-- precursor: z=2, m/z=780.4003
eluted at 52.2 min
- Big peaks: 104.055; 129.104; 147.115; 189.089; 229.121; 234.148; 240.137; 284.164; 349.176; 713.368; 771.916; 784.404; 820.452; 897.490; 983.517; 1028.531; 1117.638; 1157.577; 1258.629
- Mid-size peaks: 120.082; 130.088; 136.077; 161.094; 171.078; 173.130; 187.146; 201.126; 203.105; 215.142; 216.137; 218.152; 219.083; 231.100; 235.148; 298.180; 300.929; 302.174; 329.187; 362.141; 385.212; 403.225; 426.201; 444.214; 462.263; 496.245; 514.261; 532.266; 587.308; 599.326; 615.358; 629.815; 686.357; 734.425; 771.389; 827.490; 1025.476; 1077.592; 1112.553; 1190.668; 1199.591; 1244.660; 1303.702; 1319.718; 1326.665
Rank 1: TSLTEMLANHLDSK
Probability: 0.99
Chemical formula: C65H110N18O24S
Neutral mass: 1558.786 Da
Peak annotations:
y1	147.115
y2	234.148
y3	349.176
y4	462.263
y5	599.326
y6	713.368
y7	784.404
y8	897.490
y9	1028.531
y10	1157.577
y11	1258.629
y11²⁺	629.815
y12²⁺	686.357
b2	189.089
b3	302.174
b4	403.225
b5	532.266
b12	1326.665
y1-H2O	129.104
y1-NH3	130.088
y2-H2O	216.137
b2-H2O	171.078
b3-H2O	284.164
b4-H2O	385.212
b5-H2O	514.261
a2	161.094
precursor-H2O²⁺	771.389
internal SL-CO	173.130
internal LT-CO	187.146
internal SL	201.126
internal TE-CO	203.105
internal LT	215.142
internal LD	229.121
internal TE	231.100
internal TEM	362.141
immonium M	104.055

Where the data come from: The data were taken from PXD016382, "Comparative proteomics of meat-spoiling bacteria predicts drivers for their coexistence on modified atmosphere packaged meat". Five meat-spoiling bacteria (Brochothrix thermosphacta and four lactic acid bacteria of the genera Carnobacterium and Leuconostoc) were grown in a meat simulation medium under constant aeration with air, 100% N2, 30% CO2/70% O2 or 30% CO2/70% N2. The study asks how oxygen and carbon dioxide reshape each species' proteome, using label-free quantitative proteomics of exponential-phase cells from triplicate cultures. Recorded for this sample: material: bacterial cells; medium: meat simulation medium; time: exponential growth phase. Proteolysis was carried out with trypsin. Instrument used: Q Exactive HF-X. Fragmentation used: HCD.